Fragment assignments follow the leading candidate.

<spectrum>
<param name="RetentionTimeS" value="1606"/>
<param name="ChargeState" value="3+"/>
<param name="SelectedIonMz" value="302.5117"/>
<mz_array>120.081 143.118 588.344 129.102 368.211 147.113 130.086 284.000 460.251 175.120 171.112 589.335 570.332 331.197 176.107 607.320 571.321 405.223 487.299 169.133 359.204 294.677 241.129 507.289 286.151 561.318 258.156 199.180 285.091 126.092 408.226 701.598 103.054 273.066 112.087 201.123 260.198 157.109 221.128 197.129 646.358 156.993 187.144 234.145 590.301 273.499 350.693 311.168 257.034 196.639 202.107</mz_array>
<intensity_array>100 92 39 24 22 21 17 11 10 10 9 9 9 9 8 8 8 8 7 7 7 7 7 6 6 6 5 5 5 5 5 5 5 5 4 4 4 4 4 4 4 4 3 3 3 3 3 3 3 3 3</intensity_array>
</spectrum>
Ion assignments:
- 147.113: y1
- 234.145: y2
- 331.197: y3
- 487.299: y4
- 588.344: y5
- 294.677: y5++
- 368.211: y6++
- 171.112: b2
- 129.102: y1-H2O
- 130.086: y1-NH3
- 570.332: y5-H2O
- 571.321: y5-NH3
- 359.204: y6-H2O++
- 143.118: a2
- 258.156: internal TR
- 405.223: internal FTR
- 112.087: immonium R-NH3
- 120.081: immonium F
Candidate sequences:
  GIFTRPSK (99%)
Elemental formula: C41H68N12O11
Mass error: +0.2 ppm
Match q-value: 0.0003

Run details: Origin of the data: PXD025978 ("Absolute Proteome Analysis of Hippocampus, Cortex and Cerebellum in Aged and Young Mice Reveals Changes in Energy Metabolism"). Species of origin: Mus musculus. Conditions of this sample: strain: C57BL/10J; extract: SDS lysate, MED FASP LysC and trypsin digest. Digest: trypsin. MS instrument: Q Exactive HF | fragmentation: HCD.